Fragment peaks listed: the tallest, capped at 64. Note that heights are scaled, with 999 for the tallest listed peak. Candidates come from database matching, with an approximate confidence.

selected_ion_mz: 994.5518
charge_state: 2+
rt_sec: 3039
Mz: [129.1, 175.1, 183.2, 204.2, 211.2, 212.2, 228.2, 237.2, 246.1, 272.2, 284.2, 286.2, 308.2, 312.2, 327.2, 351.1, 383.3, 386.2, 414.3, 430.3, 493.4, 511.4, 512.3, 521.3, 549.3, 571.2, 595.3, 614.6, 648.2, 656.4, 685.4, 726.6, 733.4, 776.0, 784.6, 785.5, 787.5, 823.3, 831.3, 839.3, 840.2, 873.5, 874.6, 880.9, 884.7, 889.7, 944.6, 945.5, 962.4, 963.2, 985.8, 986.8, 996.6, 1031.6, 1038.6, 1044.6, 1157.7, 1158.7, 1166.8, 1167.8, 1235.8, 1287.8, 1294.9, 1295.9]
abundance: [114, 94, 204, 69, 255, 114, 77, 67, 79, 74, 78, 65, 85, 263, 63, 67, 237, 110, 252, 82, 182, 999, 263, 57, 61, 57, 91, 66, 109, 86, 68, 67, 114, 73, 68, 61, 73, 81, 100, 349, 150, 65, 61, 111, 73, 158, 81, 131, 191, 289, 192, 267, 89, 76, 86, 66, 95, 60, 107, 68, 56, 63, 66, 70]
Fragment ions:
511.4: y5
839.3: y16++
512.3: y5 iso1
312.2: b3
211.2: b2
414.3: y4
183.2: a2
985.8: precursor-H2O++
493.4: y5-H2O
889.7: y17++
945.5: b9
129.1: y1-H2O
648.2: y12++
1157.7: y11
595.3: b6
944.6: y9
284.2: a3
204.2: y2
726.6: y7
1044.6: b10
1294.9: y12
873.5: y8
1158.7: y11 iso1
Suggested sequence: PLTPADVHNVAFSKPPIGK (confidence 99%)
Mods: none
Formula: C92H146N24O25
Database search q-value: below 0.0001
From protein: Cell wall synthesis protein Wag31 (wag31, A0R006)
Position in protein: 2-20
Observed mass: 1987.089 Da
Order taken from the database: P1-L2, P4-D6, S13-K14, P16-I17, G18-K19

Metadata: Source species: Mycolicibacterium smegmatis. The sample: material: whole cells; medium: Middlebrook 7H9; time: mid-exponential phase (OD600 0.8); genotype: wild type. The sample was digested using trypsin. Acquired on Orbitrap Fusion. Fragments were measured at unit resolution, so match them within 0.5 m/z.